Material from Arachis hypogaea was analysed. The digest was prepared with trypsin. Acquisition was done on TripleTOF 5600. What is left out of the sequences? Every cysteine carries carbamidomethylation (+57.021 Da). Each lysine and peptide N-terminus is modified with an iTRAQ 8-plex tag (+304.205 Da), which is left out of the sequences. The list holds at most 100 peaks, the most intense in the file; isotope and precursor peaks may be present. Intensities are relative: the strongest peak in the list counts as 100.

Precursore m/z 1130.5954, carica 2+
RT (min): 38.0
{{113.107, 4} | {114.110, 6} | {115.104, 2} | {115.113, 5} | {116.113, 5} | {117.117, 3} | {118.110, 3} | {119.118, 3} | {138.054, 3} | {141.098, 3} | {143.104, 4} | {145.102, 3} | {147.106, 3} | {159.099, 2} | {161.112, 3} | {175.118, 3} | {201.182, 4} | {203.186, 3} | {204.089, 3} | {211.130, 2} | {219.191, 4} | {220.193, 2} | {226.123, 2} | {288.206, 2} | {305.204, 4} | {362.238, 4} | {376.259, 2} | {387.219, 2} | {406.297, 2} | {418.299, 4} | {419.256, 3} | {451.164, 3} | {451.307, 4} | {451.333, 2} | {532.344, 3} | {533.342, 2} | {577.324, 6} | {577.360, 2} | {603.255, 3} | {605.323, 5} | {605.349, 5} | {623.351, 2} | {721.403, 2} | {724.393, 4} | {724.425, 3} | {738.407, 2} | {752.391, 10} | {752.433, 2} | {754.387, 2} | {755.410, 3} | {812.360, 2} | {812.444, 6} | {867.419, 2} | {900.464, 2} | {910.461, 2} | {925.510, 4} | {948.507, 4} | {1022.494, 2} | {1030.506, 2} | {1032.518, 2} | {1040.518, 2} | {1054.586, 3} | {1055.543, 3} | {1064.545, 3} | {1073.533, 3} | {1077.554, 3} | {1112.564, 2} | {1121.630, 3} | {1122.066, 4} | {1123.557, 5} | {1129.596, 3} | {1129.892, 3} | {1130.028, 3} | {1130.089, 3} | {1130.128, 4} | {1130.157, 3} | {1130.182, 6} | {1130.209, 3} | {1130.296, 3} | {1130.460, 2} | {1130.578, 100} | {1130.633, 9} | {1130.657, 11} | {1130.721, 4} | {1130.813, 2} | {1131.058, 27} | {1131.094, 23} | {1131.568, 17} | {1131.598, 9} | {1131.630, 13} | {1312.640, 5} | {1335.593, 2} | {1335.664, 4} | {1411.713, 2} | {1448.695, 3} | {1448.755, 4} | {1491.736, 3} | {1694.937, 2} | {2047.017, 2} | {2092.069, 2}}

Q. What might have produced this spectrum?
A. GGWFPVEEEIGPQQLNR - very strong

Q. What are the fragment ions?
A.
113.11	reporter ion
114.11	reporter ion
115.10	reporter ion
115.11	reporter ion
116.11	reporter ion
117.12	reporter ion
118.11	reporter ion
119.12	reporter ion
175.12	y1
362.24	b1
419.26	b2
605.32	b3
752.39	b4
755.41	y6
812.44	y7
925.51	y8
948.51	b6
1077.55	b7
1122.07	precursor-NH3²⁺
1130.58	precursor²⁺
1312.64	y11
1335.66	b9
1411.71	y12
1448.76	b10
1491.74	y13-NH3